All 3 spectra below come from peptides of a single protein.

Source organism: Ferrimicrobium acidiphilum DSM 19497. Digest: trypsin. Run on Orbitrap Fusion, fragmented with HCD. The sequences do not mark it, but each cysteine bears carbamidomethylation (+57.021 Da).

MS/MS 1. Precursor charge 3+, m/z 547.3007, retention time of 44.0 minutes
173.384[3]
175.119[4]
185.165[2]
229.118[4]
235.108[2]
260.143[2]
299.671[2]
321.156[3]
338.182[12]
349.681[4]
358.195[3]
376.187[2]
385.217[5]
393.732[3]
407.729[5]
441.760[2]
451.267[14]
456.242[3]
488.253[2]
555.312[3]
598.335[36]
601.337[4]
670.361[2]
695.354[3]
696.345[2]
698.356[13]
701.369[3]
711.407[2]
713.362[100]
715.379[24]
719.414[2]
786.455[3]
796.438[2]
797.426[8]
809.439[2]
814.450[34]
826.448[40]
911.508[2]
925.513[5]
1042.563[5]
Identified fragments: 175.119 (y1 +R) | 338.182 (y2 +Y) | 451.267 (y3 +L) | 598.335 (y4 +F) | 299.671 (y4++) | 713.362 (y5 +D) | 826.448 (y6 +L) | 925.513 (y7 +V) | 260.143 (b2 +MK) | 488.253 (b4 +VE) | 601.337 (b5 +L) | 715.379 (b6 +N) | 358.195 (b6++) | 814.450 (b7 +V) | 407.729 (b7++) | 1042.563 (b9 +LD) | 321.156 (y2-NH3) | 695.354 (y5-H2O) | 698.356 (b6-NH3) | 349.681 (b6-NH3++) | 796.438 (b7-H2O) | 797.426 (b7-NH3) | 786.455 (a7) | 229.118 (int. VE) | 376.187 (int. LDF) | 456.242 (int. VELN)
Match: MKVELNVLDFLYR [very strong, 99%]

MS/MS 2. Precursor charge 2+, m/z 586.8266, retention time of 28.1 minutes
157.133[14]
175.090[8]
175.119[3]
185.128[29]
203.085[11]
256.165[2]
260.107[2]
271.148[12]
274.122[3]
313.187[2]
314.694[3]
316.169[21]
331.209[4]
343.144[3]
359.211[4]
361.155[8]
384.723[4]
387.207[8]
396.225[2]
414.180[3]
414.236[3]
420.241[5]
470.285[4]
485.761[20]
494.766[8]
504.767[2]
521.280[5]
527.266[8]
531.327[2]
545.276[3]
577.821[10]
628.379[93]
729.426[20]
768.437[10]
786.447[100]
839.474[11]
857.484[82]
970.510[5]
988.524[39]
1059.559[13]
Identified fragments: 175.119 (y1 +R) | 331.209 (y3 +GV) | 531.327 (y5 +SI) | 628.379 (y6 +P) | 314.694 (y6++) | 729.426 (y7 +T) | 786.447 (y8 +G) | 857.484 (y9 +A) | 988.524 (y10 +M) | 494.766 (y10++) | 1059.559 (y11 +A) | 185.128 (b2 +LA) | 316.169 (b3 +M) | 387.207 (b4 +A) | 545.276 (b6 +GT) | 768.437 (y8-H2O) | 384.723 (y8-H2O++) | 839.474 (y9-H2O) | 420.241 (y9-H2O++) | 970.510 (y10-H2O) | 485.761 (y10-H2O++) | 521.280 (y11-H2O++) | 527.266 (b6-H2O) | 157.133 (a2) | 359.211 (a4) | 577.821 (prec-H2O++) | 175.090 (int. AM-CO) | 203.085 (int. AM) | 260.107 (int. MAG) | 274.122 (int. AMA) | 361.155 (int. MAGT)
Match: LAMAGTPSIGVR [very strong, 99%]

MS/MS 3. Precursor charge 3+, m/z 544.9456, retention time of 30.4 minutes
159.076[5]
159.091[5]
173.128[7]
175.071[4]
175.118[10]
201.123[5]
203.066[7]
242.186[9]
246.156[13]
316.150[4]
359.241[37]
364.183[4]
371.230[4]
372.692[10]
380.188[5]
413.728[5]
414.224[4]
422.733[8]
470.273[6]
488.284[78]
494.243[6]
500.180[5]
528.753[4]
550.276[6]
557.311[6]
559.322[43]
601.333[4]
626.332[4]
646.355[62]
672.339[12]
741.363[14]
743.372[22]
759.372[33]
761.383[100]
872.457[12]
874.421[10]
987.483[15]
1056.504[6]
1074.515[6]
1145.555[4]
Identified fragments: 175.118 (y1 +R) | 246.156 (y2 +A) | 359.241 (y3 +L) | 488.284 (y4 +E) | 559.322 (y5 +A) | 646.355 (y6 +S) | 761.383 (y7 +D) | 242.186 (b2 +LK) | 371.230 (b3 +E) | 557.311 (b4 +W) | 672.339 (b5 +D) | 759.372 (b6 +S) | 380.188 (b6++) | 872.457 (b7 +L) | 987.483 (b8 +D) | 494.243 (b8++) | 1074.515 (b9 +S) | 1145.555 (b10 +A) | 470.273 (y4-H2O) | 743.372 (y7-H2O) | 741.363 (b6-H2O) | 1056.504 (b9-H2O) | 528.753 (b9-H2O++) | 159.076 (int. SA) | 173.128 (int. SL-CO) | 175.071 (int. DS-CO) | 201.123 (int. SL) | 203.066 (int. DS) | 316.150 (int. DSL) | 159.091 (W immonium)
Match: LKEWDSLDSAELAR [very strong, 99%]

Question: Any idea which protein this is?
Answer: Long-chain-fatty-acid--CoA ligase (FEAC_01680, A0A0D8FYC7).

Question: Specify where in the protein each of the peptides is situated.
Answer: MKVELNVLDFLYR (1-13), LKEWDSLDSAELAR (325-338), LAMAGTPSIGVR (340-351).

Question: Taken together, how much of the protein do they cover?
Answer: 39/515 residues (8%).